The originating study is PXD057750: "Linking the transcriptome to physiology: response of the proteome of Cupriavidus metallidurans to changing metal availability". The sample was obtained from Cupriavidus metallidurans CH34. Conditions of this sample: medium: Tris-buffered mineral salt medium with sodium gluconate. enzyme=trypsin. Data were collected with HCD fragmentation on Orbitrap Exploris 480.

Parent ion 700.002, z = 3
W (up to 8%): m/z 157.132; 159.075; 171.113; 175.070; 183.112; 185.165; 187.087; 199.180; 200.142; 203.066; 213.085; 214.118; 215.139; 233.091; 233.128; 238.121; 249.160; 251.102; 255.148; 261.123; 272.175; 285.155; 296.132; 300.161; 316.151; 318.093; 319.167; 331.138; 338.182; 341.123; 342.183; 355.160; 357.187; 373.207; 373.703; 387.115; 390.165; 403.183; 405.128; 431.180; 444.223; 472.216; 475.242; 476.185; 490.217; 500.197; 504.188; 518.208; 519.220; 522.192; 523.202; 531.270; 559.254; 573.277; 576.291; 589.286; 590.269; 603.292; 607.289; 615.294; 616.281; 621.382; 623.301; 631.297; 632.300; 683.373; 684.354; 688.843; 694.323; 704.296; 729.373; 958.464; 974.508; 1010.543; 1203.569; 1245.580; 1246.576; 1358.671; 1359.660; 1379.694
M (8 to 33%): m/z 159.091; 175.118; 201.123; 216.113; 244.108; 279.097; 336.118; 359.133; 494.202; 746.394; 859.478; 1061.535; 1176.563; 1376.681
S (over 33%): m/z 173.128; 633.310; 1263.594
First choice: SIYDGWISDSDLIGTHYR (confidence 99%)
Calculated monoisotopic mass: 2096.9803 Da | Matched intensity: 80% | Protein match: ABC-type sugar transporter, periplasmic component, probable sugar binding (Rmet_2229, Q1LL68) | Species: Cupriavidus metallidurans | Neutral mass: 2096.984 Da | Order taken from the database: S1-I2, Y3-W6
Fragment annotation: a2 173.13, y11 1263.59, y5 633.31, imm W 159.09, b2 201.12, y6 746.39, int(GW) 244.11, y9 1061.54, y12 1376.68, y7 859.48, int(DGW) 359.13, y10 1176.56, int(YDG) 336.12, y1 175.12, int(YD) 279.10, int(GW-28) 216.11, y2 338.18, y3 475.24, y8 974.51, int(SDSD) 405.13, y11^2 632.30, y11-17 1246.58, y4 576.29, int(SD) 203.07, int(YD-28) 251.10, y11-18 1245.58, y5-17 616.28, int(DGWI) 472.22, int(ISD) 316.15, y12^2 688.84, int(DSD) 318.09, y5-18 615.29, y12-17 1359.66, int(SD-28) 175.07, y9^2 531.27, int(IG) 171.11, y12-18 1358.67, y6-17 729.37, b2-18 183.11, int(GT) 159.08, b6-18 704.30, y3^2 238.12, int(ISDS) 403.18, int(GWIS) 444.22, y6^2 373.70, y11-18^2 623.30, precursor-17^3 694.32, int(DSDL) 431.18